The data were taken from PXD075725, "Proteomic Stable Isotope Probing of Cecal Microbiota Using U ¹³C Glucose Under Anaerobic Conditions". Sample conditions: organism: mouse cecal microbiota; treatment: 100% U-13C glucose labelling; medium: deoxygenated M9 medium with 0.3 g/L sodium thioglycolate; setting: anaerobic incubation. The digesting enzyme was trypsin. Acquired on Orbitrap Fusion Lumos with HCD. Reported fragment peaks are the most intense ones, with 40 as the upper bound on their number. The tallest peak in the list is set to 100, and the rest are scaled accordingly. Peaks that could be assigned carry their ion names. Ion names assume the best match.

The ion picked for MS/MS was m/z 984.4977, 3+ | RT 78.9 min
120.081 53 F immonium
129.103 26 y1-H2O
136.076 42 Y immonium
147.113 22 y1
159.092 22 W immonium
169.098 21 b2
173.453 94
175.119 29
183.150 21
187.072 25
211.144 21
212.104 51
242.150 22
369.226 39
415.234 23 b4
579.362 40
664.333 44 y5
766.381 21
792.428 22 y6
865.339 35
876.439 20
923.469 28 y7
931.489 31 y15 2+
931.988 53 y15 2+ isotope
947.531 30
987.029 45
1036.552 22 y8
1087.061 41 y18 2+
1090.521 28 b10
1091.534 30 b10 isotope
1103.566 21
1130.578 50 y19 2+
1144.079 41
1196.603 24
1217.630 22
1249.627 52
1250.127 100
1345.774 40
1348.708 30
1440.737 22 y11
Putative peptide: APFVNYSPDVPNPLFAWLMKPEYQK - near certain
Modifications: none | Monoisotopic mass: 2950.4728 Da | Backbone bonds with an ion: 11 of 24 | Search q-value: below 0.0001